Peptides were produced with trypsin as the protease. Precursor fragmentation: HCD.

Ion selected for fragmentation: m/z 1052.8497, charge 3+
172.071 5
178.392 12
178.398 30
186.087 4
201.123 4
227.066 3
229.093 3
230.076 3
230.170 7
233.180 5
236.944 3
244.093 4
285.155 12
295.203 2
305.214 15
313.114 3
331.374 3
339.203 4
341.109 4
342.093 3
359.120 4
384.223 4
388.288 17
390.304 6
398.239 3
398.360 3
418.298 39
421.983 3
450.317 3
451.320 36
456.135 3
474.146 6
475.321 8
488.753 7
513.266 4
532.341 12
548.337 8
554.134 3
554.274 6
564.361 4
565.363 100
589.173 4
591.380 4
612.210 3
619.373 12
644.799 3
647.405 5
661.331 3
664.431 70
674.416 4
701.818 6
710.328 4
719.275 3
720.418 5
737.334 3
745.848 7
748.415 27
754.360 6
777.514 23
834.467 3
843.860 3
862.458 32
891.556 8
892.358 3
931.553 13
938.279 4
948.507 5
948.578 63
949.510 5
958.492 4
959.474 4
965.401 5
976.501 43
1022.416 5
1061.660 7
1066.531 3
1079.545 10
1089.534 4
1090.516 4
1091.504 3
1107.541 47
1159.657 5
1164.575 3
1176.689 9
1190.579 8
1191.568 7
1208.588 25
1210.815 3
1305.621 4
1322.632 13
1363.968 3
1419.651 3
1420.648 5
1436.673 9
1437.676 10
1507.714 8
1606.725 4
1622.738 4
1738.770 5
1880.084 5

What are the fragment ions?
172.07 GN internal; 186.09 NA internal; 229.09 NN internal; 230.08 DN internal; 244.09 EN internal; 285.16 IGN internal; 305.21 tag ion; 341.11 DNE-H2O internal; 359.12 DNE internal; 384.22 GNLV internal; 390.30 a1; 398.24 IGNL internal; 418.30 b1; 451.32 y1; 474.15 DDNE internal; 475.32 b2; 532.34 b3; 548.34 y2-NH3; 565.36 y2; 591.38 a4; 619.37 b4; 647.41 y3-NH3; 664.43 y3; 720.42 a5; 748.42 b5; 777.51 y4; 834.47 a6; 862.46 b6; 891.56 y5; 931.55 y6-NH3; 948.51 a7; 948.58 y6; 949.51 a7 isotope; 958.49 b7-H2O; 959.47 b7-NH3; 976.50 b7; 1061.66 y7; 1079.55 a8; 1089.53 b8-H2O; 1090.52 b8-NH3; 1107.54 b8; 1159.66 y8-NH3; 1176.69 y8; 1190.58 b9-H2O; 1191.57 b9-NH3; 1208.59 b9; 1322.63 b10; 1419.65 b11-NH3; 1420.65 b11-NH3 isotope; 1436.67 b11; 1437.68 b11 isotope; 1507.71 b12; 1622.74 b13

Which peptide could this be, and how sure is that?
[TMTpro]-LGGSENNMTNNADDNEDIGNLVNK[TMTpro]
Match probability: 99%

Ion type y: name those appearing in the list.
y1, y2, y3, y4, y5, y6, y7 and y8.